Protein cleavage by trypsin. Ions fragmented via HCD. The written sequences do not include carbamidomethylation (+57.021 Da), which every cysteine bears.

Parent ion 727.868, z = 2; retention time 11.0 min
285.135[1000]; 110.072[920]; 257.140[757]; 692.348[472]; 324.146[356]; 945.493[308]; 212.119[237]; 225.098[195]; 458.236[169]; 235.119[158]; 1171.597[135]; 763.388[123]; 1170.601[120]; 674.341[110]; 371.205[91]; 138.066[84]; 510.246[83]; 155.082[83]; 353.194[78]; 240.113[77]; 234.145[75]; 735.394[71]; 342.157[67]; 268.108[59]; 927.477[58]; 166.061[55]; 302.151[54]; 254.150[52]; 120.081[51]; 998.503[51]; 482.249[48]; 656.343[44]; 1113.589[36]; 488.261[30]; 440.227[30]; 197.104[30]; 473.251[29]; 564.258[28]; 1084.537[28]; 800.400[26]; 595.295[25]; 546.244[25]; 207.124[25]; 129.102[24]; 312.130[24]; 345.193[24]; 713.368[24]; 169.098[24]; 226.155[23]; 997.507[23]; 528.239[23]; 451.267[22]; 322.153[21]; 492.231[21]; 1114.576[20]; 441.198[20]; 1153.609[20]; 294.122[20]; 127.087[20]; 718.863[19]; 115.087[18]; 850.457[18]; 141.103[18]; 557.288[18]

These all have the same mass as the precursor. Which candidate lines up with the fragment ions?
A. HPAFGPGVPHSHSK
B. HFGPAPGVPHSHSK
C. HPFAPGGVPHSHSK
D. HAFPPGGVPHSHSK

HFGPAPGVPHSHSK, labeled B.

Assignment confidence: confident
Matched peaks:
| m/z | ion |
|---|---|
| 110.072 | imm H |
| 120.081 | imm F |
| 127.087 | int. GP-28 |
| 129.102 | y1-18 |
| 141.103 | int. PA-28 |
| 155.082 | int. GP |
| 169.098 | int. PA |
| 197.104 | int. HS-28 |
| 207.124 | int. PH-28 |
| 225.098 | int. HS |
| 234.145 | y2 |
| 235.119 | int. PH |
| 254.150 | int. PGV |
| 257.140 | a2 |
| 285.135 | b2 |
| 294.122 | int. SHS-18 |
| 302.151 | int. FGP |
| 312.130 | int. SHS |
| 322.153 | int. PHS |
| 324.146 | b3-18 |
| 342.157 | b3 |
| 353.194 | y3-18 |
| 371.205 | y3 |
| 440.227 | y4-18 |
| 458.236 | y4 |
| 473.251 | y9^2 |
| 482.249 | a5 |
| 488.261 | int. PGVPH |
| 492.231 | b5-18 |
| 510.246 | b5 |
| 546.244 | int. PHSHS |
| 557.288 | y11^2 |
| 595.295 | y5 |
| 674.341 | y6-18 |
| 692.348 | y6 |
| 718.863 | parent-18^2 |
| 735.394 | a8 |
| 763.388 | b8 |
| 927.477 | y9-18 |
| 945.493 | y9 |
| 997.507 | b10 |
| 1084.537 | b11 |
| 1113.589 | y11 |
| 1170.601 | y12 |
| 1171.597 | y12+i |